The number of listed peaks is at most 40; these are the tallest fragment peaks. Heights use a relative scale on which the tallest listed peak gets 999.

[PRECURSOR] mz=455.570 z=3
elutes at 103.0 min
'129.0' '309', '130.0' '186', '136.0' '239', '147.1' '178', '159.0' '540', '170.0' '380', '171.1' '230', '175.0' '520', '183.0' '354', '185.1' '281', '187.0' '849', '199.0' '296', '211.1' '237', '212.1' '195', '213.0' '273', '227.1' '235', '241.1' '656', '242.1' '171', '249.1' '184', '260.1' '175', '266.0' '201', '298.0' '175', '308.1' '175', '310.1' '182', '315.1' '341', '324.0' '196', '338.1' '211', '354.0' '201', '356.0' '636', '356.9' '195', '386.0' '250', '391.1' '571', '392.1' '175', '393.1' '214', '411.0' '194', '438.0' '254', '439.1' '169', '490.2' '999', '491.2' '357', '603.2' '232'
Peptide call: WQAFQTLVSER (99%)
Monoisotopic mass: 1363.6884 Da; Intensity explained: 36%; Cleavages seen: 6 of 10; Protein match: Spectrin beta chain, erythrocytic (SPTB, P11277); Order not fixed by the main ion series: W1-Q2, F4-T6, S9-E10
What each peak is:
'129.0' '309' ?, '130.0' '186' ?, '136.0' '239' ?, '147.1' '178' ?, '159.0' '540' immonium W, '170.0' '380' ?, '171.1' '230' ?, '175.0' '520' y1, '183.0' '354' ?, '185.1' '281' ?, '187.0' '849' ?, '199.0' '296' ?, '211.1' '237' ?, '212.1' '195' ?, '213.0' '273' ?, '227.1' '235' ?, '241.1' '656' ?, '242.1' '171' ?, '249.1' '184' ?, '260.1' '175' ?, '266.0' '201' ?, '298.0' '175' b2-NH3, '308.1' '175' ?, '310.1' '182' ?, '315.1' '341' b2, '324.0' '196' ?, '338.1' '211' ?, '354.0' '201' ?, '356.0' '636' ?, '356.9' '195' ?, '386.0' '250' b3, '391.1' '571' y3, '392.1' '175' y3 13C, '393.1' '214' ?, '411.0' '194' ?, '438.0' '254' b7++, '439.1' '169' ?, '490.2' '999' y4, '491.2' '357' y4 13C, '603.2' '232' y5

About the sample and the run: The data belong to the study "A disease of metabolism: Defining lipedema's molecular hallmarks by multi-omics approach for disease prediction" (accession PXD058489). Species of origin: Homo sapiens. The study characterises molecular hallmarks of lipedema, a chronic disease of subcutaneous adipose tissue in women, with a multi-omics approach comparing patients with control subjects. This deposit holds label-free proteomics of subcutaneous adipose tissue lysates, each separated by SDS-PAGE into eight gel slices. Recorded for this sample: run type: fraction series; material: subcutaneous adipose tissue; fraction: gel slice 1. The digest was prepared with trypsin. Instrument = Orbitrap Fusion Lumos. Fragment tolerance: 0.5 m/z.